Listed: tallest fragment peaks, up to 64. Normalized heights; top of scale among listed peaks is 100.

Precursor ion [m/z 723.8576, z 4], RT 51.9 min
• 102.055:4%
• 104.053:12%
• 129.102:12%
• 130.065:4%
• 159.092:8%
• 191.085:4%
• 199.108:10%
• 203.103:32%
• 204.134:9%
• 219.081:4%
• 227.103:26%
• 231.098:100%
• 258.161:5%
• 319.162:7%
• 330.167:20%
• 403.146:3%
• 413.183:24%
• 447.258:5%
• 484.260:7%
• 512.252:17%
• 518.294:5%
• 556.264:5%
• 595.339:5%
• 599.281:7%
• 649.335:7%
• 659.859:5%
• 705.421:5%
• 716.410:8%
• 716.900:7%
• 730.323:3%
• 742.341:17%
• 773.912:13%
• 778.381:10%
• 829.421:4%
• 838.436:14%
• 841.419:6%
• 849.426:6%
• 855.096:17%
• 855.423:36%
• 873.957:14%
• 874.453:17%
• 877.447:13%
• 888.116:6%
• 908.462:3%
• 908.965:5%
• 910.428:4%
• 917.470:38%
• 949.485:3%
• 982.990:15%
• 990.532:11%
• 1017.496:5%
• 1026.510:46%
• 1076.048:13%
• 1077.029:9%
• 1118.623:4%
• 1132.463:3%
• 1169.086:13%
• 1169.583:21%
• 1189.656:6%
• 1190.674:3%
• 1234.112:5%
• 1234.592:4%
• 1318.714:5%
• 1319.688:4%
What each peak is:
y2: 204.134
y3: 319.162
y4: 447.258
y5: 518.294
y6: 649.335
y7: 778.381
y8: 877.447
y9: 990.532
y10: 1118.623
y11: 1189.656
y11++: 595.339
y12: 1318.714
y12++: 659.859
y13++: 716.410
y14++: 773.912
y15++: 838.436
y16++: 873.957
y17++: 917.470
y18++: 982.990
y19++: 1026.510
y20++: 1076.048
y21++: 1169.086
y23+++: 855.096
y24+++: 888.116
b2: 231.098
b3: 330.167
b5: 556.264
b6: 742.341
b7: 841.419
y1-H2O: 129.102
y15-H2O++: 829.421
y17-H2O++: 908.462
y17-NH3++: 908.965
y19-H2O++: 1017.496
b8-H2O: 910.428
a2: 203.103
int(SM-CO): 191.085
int(PE-CO): 199.108
int(SM): 219.081
int(PE): 227.103
int(SAED): 403.146
int(PEW): 413.183
int(VPEW): 512.252
int(PEWVS): 599.281
int(PEWVSM): 730.323
imm. E: 102.055
imm. M: 104.053
imm. W: 159.092
y16++ 13C: 874.453
y21++ 13C: 1169.583
Ranking:
#1 TEVPEWVSMSAEDIEAKIVEMAKDGK [99%]
Modifications: none
Matched intensity: 87%
From protein: Small ribosomal subunit protein uS15 (rps15, Q6LWX5)
Position in protein: 20-45
Residues the ladder does not order: T1-E2, P4-E5, G25-K26

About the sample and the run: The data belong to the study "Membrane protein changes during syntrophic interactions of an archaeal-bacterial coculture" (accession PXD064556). Species listed for the study: Nitratidesulfovibrio vulgaris str. Hildenborough and Methanococcus maripaludis S2. The sample: treatment: monoculture; material: whole cells; medium: CCMA medium, anaerobic, 37 °C; time: stationary phase. The peptides result from digestion with trypsin. The mass spectrometer used was Orbitrap Exploris 480, with HCD as the fragmentation method.